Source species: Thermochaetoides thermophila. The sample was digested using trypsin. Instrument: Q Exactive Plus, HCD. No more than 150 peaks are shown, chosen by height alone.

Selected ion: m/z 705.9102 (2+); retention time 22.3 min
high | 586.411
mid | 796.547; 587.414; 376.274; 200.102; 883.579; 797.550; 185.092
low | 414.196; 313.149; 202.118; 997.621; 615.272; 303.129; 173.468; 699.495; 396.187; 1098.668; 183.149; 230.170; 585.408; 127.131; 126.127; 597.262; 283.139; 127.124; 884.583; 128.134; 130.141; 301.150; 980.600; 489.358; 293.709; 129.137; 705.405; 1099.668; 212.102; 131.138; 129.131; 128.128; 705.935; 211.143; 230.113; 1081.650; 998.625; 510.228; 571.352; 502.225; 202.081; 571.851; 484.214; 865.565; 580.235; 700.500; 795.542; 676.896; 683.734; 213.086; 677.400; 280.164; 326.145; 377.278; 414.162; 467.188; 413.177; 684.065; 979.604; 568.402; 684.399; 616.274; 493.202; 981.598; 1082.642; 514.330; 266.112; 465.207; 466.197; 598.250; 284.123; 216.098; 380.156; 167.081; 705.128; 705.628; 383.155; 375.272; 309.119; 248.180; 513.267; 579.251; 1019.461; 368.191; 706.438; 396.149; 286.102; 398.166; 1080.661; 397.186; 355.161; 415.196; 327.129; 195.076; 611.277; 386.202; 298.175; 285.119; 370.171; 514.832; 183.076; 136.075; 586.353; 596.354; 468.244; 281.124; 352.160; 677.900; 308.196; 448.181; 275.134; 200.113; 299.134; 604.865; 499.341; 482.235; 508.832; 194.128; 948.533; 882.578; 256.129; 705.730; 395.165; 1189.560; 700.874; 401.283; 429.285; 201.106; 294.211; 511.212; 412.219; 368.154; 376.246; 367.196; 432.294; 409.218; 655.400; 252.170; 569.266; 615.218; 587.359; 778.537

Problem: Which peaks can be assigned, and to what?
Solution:
ion	m/z
y1 +K[TMT6plex]	376.274
y2 +L	489.358
y3 +P	586.411
y4 +I	699.495
y5 +P	796.547
y6 +S	883.579
y7 +N	997.621
y8 +T	1098.668
b2 +[Acetyl]-AA	185.092
b3 +Q	313.149
b4 +T	414.196
b6 +NS	615.272
y3-H2O	568.402
y6-H2O	865.565
y7-H2O	979.604
y7-NH3	980.600
y8-H2O	1080.661
y8-NH3	1081.650
y9-H2O^2	604.865
b2-H2O	167.081
b4-H2O	396.187
b5-H2O	510.228
b5-NH3	511.212
b6-H2O	597.262
b6-NH3	598.250
a4	386.202
int(PI-CO)	183.149
int(AQ)	200.102
int(NS)	202.081
int(QT-CO)	202.118
int(PI)	211.143
int(QT-H2O)	212.102
int(TN)	216.098
int(QT)	230.113
int(SPI-H2O)	280.164
int(NSP-H2O)	281.124
int(AQT-H2O)	283.139
int(TNS-H2O)	285.119
int(SPI)	298.175
int(NSP)	299.134
int(AQT)	301.150
int(TNS)	303.129
int(PIP)	308.196
int(NSPI)	412.219
tag ion	230.170
reporter ion	126.127
reporter ion	127.124
reporter ion	127.131
reporter ion	128.128
reporter ion	128.134
reporter ion	129.131
reporter ion	129.137
reporter ion	130.141
reporter ion	131.138
int(AQ)+i	201.106
y1+i	377.278
b4-H2O+i	397.186
b4+i	415.196
y3+i	587.414
b6+i	616.274
y4+i	700.500
y5+i	797.550
y6+i	884.583
y7-NH3+i	981.598
y7+i	998.625
y8+i	1099.668

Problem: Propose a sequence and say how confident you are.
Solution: [Acetyl]-AAQTNSPIPLK[TMT6plex]
How sure: firm

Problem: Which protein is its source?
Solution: Putative dynein light chain protein (CTHT_0045940, G0S9H8, Chaetomium thermophilum), residues 2 to 12.

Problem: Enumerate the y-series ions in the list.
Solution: y1, y2, y3, y4, y5, y6, y7 and y8.

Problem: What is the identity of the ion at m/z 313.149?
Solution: The peak at m/z 313.149 belongs to b3, i.e. the first 3 residues (AAQ), charge 1+.

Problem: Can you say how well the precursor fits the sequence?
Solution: Theory gives m/z 705.9113; the error is then -1.6 ppm.